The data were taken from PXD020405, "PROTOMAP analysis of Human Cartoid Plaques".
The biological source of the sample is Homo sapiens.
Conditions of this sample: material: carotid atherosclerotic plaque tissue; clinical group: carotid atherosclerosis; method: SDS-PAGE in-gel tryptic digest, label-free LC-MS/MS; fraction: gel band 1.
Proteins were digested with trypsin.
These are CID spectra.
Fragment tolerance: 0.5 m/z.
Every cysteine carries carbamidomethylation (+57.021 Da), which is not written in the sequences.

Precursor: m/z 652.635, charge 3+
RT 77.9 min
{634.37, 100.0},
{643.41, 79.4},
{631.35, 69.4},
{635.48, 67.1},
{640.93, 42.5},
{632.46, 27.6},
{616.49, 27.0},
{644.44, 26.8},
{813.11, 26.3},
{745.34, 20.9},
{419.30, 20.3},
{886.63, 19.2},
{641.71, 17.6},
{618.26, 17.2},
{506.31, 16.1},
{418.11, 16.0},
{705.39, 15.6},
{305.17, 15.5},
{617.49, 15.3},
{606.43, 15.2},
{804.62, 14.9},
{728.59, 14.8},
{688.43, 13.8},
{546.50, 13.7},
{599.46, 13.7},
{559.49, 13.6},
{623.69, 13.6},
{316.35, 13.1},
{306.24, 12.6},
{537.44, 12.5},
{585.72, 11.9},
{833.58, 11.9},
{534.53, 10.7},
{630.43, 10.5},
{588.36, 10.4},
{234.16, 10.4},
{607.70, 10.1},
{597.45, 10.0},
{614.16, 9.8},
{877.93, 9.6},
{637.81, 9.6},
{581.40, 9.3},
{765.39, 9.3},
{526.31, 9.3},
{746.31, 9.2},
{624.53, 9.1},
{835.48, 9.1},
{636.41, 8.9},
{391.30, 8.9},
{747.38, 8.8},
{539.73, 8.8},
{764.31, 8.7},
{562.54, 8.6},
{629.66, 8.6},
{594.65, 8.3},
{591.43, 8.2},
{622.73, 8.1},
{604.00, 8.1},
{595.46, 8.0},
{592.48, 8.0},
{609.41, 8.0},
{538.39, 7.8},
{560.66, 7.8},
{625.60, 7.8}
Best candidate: SPFPVHVSEACNPNACR(me)
ID confidence: 85%
Other contenders: anything else (confidence 15%)
Modified residues: methylation on R17; Molecular formula: C82H126N26O26S2; Calculated mass: 1954.8778 Da; Explained intensity: 19%; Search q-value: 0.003; Protein match: Filamin-C (FLNC, Q14315); Residues: 462-478; Taxon: Homo sapiens; Neutral mass: 1954.883 Da; Order not shown by the fragments: S1-P2, P4-A10, P13-R17
Fragment matches: b(10)++ 526.31, b(11)++ 606.43, y(5) 631.35, y(5) 13C 632.46, y(6) 745.34, y(6) 13C 746.31, b(7) or y(13)++ 764.31, y(14)++ 813.11, y(15)++ 886.63